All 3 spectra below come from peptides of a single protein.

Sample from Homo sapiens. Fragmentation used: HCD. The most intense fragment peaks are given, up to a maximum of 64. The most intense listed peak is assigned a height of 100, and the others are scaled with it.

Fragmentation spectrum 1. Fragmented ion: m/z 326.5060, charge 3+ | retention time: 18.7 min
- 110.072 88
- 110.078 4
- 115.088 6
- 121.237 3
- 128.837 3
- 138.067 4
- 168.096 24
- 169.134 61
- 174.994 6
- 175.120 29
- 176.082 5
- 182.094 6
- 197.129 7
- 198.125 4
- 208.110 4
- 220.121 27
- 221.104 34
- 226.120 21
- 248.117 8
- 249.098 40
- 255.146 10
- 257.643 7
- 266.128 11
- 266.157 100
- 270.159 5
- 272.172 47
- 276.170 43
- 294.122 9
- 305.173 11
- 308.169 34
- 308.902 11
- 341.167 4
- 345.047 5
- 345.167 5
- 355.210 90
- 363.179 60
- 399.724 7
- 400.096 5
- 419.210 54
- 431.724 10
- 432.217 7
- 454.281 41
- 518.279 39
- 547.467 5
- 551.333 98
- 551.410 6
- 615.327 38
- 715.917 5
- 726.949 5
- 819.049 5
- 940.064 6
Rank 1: PQHPVM[Oxidation]PR (prob. 99%)
Identified fragments:
110.072	imm H
175.120	y1
182.094	b3²⁺
198.125	a2
208.110	b2-H2O
226.120	b2
255.146	y2-NH3
272.172	y2
276.170	y5-CH4SO²⁺
305.173	prec-CH4SO³⁺
308.169	y5²⁺
345.167	b3-H2O
355.210	y3-CH4SO
363.179	b3
419.210	y3
432.217	y7-NH3²⁺
454.281	y4-CH4SO
518.279	y4
551.333	y5-CH4SO
615.327	y5

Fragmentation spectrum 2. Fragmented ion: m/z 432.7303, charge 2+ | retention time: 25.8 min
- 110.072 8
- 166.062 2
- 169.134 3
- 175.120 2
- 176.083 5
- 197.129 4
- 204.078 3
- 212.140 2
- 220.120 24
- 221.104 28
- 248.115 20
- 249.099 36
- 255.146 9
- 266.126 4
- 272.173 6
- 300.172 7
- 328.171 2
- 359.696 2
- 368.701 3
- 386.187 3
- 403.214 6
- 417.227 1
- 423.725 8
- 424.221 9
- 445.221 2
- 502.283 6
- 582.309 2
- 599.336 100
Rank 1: QHPVMPR (prob. 99%)
Identified fragments:
110.072	imm H
169.134	internal PV-CO
175.120	y1
197.129	internal PV
248.115	b2-H2O
249.099	b2-NH3
255.146	y2-NH3
266.126	b2
272.173	y2
300.172	y5²⁺
328.171	internal PVM
368.701	y6²⁺
386.187	y3-NH3
403.214	y3
423.725	prec-H2O²⁺
424.221	prec-NH3²⁺
445.221	b4-NH3
502.283	y4
582.309	y5-NH3
599.336	y5

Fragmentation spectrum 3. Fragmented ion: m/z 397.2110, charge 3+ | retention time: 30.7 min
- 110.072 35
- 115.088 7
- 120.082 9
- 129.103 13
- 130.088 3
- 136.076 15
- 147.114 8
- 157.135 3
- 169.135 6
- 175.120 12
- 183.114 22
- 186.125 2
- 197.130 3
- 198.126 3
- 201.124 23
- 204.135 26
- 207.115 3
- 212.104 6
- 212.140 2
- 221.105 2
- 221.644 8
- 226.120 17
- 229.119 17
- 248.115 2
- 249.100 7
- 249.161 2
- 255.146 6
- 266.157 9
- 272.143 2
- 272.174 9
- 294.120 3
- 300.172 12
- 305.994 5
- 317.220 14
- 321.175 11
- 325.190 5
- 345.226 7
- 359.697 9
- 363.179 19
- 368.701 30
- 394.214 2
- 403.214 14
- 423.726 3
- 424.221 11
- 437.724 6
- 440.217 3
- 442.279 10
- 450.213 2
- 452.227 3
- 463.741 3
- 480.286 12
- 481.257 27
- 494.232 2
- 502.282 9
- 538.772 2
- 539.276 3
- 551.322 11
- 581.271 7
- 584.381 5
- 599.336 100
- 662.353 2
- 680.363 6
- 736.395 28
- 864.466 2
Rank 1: LDPQHPVMPR (prob. 99%)
Identified fragments:
110.072	imm H
169.135	internal PV-CO
175.120	y1
197.130	internal PV
198.126	internal PQ-CO
201.124	a2
226.120	internal PQ
229.119	b2
255.146	y2-NH3
272.174	y2
300.172	y5²⁺
321.175	y8³⁺
363.179	internal PQH
368.701	y6²⁺
394.214	b7²⁺
403.214	y3
424.221	y7-NH3²⁺
481.257	y8²⁺
502.282	y4
538.772	y9²⁺
599.336	y5
736.395	y6

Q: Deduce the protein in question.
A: Peptidoglycan recognition protein 3 (PGLYRP3, Q96LB9).

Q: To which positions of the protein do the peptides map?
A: LDPQHPVMPR (166-175), PQHPVMPR (168-175), QHPVMPR (169-175).

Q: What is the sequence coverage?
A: The sequence coverage is 10 of 341 residues, equal to 3%.